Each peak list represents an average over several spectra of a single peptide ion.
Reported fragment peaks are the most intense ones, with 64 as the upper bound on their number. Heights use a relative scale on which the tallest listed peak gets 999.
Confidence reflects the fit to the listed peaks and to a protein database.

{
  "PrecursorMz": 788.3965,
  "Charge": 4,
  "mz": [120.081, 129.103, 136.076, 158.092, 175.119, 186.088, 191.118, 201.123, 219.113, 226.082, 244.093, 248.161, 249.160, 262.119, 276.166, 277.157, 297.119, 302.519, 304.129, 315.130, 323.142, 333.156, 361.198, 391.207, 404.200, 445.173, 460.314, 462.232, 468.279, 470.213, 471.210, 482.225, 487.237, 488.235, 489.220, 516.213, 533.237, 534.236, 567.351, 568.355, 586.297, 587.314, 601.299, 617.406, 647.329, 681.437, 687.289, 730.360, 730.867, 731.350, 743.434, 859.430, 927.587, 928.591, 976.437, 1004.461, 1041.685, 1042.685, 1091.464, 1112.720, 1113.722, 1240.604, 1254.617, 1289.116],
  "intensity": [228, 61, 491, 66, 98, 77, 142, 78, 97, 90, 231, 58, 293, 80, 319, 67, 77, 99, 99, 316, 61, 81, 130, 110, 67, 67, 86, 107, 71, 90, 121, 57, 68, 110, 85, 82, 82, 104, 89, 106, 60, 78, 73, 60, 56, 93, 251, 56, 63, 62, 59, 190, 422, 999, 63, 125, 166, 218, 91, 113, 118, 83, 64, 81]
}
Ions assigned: 136.076 [Imm-Y], 158.092 [y1-NH3], 175.119 [y1], 249.160 [a2], 276.166 [y2], 277.157 [b2], 391.207 [b3], 462.232 [b4], 487.237 [y4-NH3], 586.297 [int. PPEYV], 601.299 [y5-NH3], 730.360 [y6-NH3], 859.430 [y21³⁺], 1004.461 [y8], 1254.617 [y10]
Leading candidate: YINALPPEYVATHLQWHIEQENIDTR
Confidence: 0.90
Could also be: -
Formula: C143H212N38O43

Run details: Sample from Escherichia coli. Frag. method: HCD.